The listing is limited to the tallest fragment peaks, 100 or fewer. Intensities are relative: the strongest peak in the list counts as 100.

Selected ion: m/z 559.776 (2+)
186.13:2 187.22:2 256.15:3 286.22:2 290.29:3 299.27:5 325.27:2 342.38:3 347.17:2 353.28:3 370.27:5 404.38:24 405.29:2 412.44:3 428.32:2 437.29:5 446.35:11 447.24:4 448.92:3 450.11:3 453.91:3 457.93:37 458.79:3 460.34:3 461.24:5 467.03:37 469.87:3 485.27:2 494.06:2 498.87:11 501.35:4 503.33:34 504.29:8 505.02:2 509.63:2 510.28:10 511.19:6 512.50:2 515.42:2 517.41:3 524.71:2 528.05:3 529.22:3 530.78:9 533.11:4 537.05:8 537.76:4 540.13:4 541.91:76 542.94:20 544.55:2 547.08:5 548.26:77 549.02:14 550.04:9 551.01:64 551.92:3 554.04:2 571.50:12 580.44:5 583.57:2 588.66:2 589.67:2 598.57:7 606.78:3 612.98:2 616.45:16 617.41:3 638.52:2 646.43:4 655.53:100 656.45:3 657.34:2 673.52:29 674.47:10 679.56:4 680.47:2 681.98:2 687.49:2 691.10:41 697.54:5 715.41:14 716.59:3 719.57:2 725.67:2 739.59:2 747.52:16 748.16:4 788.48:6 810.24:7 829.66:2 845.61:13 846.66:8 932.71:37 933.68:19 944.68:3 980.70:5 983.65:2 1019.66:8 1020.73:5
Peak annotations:
290.29 y2
404.38 y3
673.52 y6
788.48 y7
845.61 y8
932.71 y9
467.03 y9 2+
1019.66 y10
510.28 y10 2+
187.22 b2
446.35 b5
715.41 b8
944.68 b10
457.93 y9-H2O 2+
428.32 b5-H2O
697.54 b8-H2O
503.33 b6 or y4
616.45 y5 or b7
551.01 precursor-H2O 2+
405.29 y3 13C
674.47 y6 13C
716.59 b8 13C
846.66 y8 13C
933.68 y9 13C
1020.73 y10 13C
Putative IDs:
- VSSGDGLVNDR (confidence 0.99)
Molecular formula: C44H75N15O19; Bonds covered: 8 of 10; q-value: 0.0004; Measured neutral mass: 1117.537 Da; Order not shown by the fragments: G6-V8

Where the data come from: The sample was prepared from Selaginella moellendorffii. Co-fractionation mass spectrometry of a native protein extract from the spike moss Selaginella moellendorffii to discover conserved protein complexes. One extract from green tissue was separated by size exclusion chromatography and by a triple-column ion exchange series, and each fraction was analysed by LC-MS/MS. Recorded for this sample: run type: fraction series; material: green tissue; extract: native protein extract, size exclusion chromatography; fraction: SEC fraction 33. Enzymatic digestion was performed using trypsin. Instrument | Orbitrap Fusion Lumos. Fragment m/z values are accurate only to about 0.5.